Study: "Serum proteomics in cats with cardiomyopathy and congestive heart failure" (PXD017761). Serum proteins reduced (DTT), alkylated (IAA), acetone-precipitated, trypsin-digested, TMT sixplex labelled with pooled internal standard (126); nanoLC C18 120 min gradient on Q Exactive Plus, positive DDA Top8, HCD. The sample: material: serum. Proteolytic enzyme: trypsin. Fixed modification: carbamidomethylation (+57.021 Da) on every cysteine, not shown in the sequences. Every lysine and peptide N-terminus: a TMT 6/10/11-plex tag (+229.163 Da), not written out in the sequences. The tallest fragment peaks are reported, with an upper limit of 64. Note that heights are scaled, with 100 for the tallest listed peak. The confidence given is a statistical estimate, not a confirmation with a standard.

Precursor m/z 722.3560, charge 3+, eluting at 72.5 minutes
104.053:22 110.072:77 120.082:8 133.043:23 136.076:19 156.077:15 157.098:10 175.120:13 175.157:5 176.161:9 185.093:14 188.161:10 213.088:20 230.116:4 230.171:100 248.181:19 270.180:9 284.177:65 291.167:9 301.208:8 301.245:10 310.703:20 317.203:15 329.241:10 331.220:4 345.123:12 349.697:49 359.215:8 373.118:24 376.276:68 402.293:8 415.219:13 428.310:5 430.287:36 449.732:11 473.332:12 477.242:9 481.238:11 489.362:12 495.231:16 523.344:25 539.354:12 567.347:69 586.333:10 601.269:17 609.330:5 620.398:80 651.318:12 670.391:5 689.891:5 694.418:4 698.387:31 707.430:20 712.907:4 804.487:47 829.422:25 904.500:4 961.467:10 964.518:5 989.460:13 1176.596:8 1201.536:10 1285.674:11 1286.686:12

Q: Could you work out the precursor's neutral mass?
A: Result 2164.046 Da; calc: (m/z − 1.00728) × 3.

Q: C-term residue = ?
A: K (lysine).

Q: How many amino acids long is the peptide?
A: Its length is 14 residues.

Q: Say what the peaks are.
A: 376.276 -> y1 +K, 523.344 -> y2 +F, 620.398 -> y3 +P, 310.703 -> y3++, 707.430 -> y4 +S, 804.487 -> y5 +P, 964.518 -> y6 +C, 1176.596 -> y8 +PD, 317.203 -> b1 +S, 430.287 -> b2 +I, 567.347 -> b3 +H, 284.177 -> b3++, 698.387 -> b4 +M, 349.697 -> b4++, 829.422 -> b5 +M, 415.219 -> b5++, 989.460 -> b6 +C, 495.231 -> b6++, 1201.536 -> b8 +PD, 601.269 -> b8++, 402.293 -> a2, 539.354 -> a3, 670.391 -> a4, 961.467 -> a6, 157.098 -> PS-CO internal, 185.093 -> PS internal, 213.088 -> PD internal, 345.123 -> CPS internal, 373.118 -> CPD internal, 104.053 -> imm M, 110.072 -> imm H, 120.082 -> imm F, 133.043 -> imm C(cam), 230.171 -> cleaved tag

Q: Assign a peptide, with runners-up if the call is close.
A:
- SIHMMCPDCPSPFK: 0.99

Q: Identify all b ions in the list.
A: b1, b2, b3, b4, b5, b6 and b8.